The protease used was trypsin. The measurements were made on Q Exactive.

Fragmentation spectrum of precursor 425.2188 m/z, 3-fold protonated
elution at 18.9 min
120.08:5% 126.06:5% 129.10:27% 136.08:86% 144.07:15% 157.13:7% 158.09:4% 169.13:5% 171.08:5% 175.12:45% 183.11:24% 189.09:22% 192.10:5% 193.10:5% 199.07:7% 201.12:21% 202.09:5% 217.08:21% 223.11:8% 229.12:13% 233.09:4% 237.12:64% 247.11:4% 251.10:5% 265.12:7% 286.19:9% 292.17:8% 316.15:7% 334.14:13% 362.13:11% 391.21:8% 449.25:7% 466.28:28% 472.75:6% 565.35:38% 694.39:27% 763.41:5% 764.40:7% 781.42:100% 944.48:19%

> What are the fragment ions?
y1 175.12; y3 466.28; y4 565.35; y5 694.39; y6 781.42; y6^2+ 391.21; y7 944.48; y7^2+ 472.75; b2 229.12; y1-NH3 158.09; y2-NH3 286.19; y3-NH3 449.25; y6-H2O 763.41; y6-NH3 764.40; a2 201.12; internal DT-CO 189.09; internal DT-H2O 199.07; internal DT 217.08; internal YS-CO 223.11; internal YS-H2O 233.09; internal TY-CO 237.12; internal TY-H2O 247.11; internal YS 251.10; internal TY 265.12; internal YK 292.17; internal SEV 316.15; imm Y 136.08

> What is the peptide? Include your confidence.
{"LDTYSEVYKR": 0.99}